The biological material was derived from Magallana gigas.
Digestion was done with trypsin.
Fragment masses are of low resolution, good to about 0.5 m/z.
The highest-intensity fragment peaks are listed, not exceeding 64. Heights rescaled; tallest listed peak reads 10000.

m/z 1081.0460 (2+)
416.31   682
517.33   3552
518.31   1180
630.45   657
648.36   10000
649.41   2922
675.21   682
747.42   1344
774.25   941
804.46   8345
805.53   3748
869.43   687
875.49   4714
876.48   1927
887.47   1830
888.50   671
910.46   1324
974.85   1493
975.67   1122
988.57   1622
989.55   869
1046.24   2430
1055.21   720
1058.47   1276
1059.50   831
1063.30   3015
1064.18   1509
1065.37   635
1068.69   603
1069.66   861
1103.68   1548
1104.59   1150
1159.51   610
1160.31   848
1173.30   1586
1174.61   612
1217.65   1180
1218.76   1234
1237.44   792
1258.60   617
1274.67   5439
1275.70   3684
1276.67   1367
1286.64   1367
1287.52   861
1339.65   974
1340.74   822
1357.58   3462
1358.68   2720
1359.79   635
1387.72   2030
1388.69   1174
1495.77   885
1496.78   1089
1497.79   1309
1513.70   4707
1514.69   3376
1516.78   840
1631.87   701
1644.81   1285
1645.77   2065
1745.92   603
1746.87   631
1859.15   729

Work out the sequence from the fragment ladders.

The precursor at m/z 1081.0460 with charge 2+ has a neutral mass of 2160.077 Da.

y ions, from the C-terminus, starting at water plus a proton (19.018):
y ion 416.31: +397.29 = a gap, left open
y ion 517.33: +101.02 = T
y ion 648.36: +131.03 = M
y ion 747.42: +99.06 = V
y ion 804.46: +57.04 = G
y ion 875.49: +71.03 = A
y ion 988.57: +113.08 = L/I
y ion 1103.68: +115.11 = D
y ion 1217.65: +113.97 = N
y ion 1274.67: +57.02 = G
y ion 1387.72: +113.05 = L/I
y ion 1516.78: +129.06 = E
y ion 1631.87: +115.09 = D
Last y -> MH+ (whole peptide): 529.21 = a gap, left open

b fragments, read from the N-terminus, starting with one proton (1.007):
b ion 774.25: +773.24 = a gap, left open
b ion 887.47: +113.22 = L/I
b ion 1058.47: +171.00 = perhaps G + N (order unknown)
b ion 1286.64: +228.17 = perhaps D + L/I, or E + V, or M + P, or N + N (order unknown)
b ion 1357.58: +70.94 = A
b ion 1513.70: +156.12 = perhaps R, or G + V (order unknown)
b ion 1644.81: +131.11 = M
b ion 1745.92: +101.11 = T
End of the b ladder to MH+ - H2O: 397.15 = a gap, left open

That gives (529.21 Da)DELGNDLAGVMT(397.29 Da); these steps do not settle the rest. I and L are not distinguished.

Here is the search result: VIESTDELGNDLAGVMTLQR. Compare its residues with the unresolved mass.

VIEST weighs 529.275, for the gap of 529.21.
LQR weighs 397.244, for the gap of 397.29.
Calculated mass 2160.073 Da; observed 2160.077 Da.

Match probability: 99%
Matched peaks:
- 416.31: y3
- 517.33: y4
- 518.31: y4 13C
- 630.45: y5-H2O
- 648.36: y5
- 649.41: y5 13C
- 747.42: y6
- 774.25: b7
- 804.46: y7
- 805.53: y7 13C
- 869.43: b8-H2O
- 875.49: y8
- 876.48: y8 13C
- 887.47: b8
- 888.50: b8 13C
- 910.46: y17(2+)
- 974.85: y18(2+)
- 988.57: y9
- 989.55: y9 13C
- 1058.47: b10
- 1059.50: b10 13C
- 1103.68: y10
- 1104.59: y10 13C
- 1217.65: y11
- 1258.60: a12
- 1274.67: y12
- 1275.70: y12 13C
- 1286.64: b12
- 1287.52: b12 13C
- 1339.65: b13-H2O
- 1340.74: b13-H2O 13C
- 1357.58: b13
- 1358.68: b13 13C
- 1387.72: y13
- 1388.69: y13 13C
- 1495.77: b15-H2O
- 1496.78: b15-NH3
- 1513.70: b15
- 1514.69: b15 13C
- 1516.78: y14
- 1631.87: y15
- 1644.81: b16
- 1745.92: b17
- 1746.87: b17 13C